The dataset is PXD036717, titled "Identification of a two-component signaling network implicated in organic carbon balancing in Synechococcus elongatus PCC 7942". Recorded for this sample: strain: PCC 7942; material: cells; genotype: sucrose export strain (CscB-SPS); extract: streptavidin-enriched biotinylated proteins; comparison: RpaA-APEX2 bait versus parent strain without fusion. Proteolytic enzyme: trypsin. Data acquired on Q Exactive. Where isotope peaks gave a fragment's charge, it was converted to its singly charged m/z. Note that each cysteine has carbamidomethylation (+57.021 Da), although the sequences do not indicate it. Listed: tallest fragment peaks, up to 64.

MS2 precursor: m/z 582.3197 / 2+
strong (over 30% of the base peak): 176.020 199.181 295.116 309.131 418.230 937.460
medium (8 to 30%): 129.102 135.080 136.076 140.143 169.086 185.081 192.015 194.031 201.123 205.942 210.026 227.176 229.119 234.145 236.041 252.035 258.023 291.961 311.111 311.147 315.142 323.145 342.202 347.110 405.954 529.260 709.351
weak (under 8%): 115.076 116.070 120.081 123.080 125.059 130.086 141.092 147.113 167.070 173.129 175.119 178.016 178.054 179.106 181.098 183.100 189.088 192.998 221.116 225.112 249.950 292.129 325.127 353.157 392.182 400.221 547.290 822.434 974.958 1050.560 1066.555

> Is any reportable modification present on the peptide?
No.

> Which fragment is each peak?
{"147.11": "y1 +K", "234.15": "y2 +S", "418.23": "y4 +PS", "709.35": "y6 +YQ", "822.43": "y7 +I", "937.46": "y8 +D", "227.18": "b2 +II", "342.20": "b3 +D", "129.10": "y1-H2O", "130.09": "y1-NH3", "400.22": "y4-H2O", "529.26": "y5-NH3", "199.18": "a2", "201.12": "ID-CO internal", "229.12": "ID internal", "292.13": "YQ internal", "392.18": "DIY internal", "136.08": "imm Y"}

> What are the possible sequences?
- IIDIYQPSSK, near certain, 99%

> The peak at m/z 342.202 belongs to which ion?
The signal at m/z 342.202 is annotated b3: the first 3 residues (IID), charge 1+.

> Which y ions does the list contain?
y1, y2, y4, y6, y7 and y8.

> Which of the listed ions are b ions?
b2 and b3.

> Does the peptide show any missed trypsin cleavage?
None.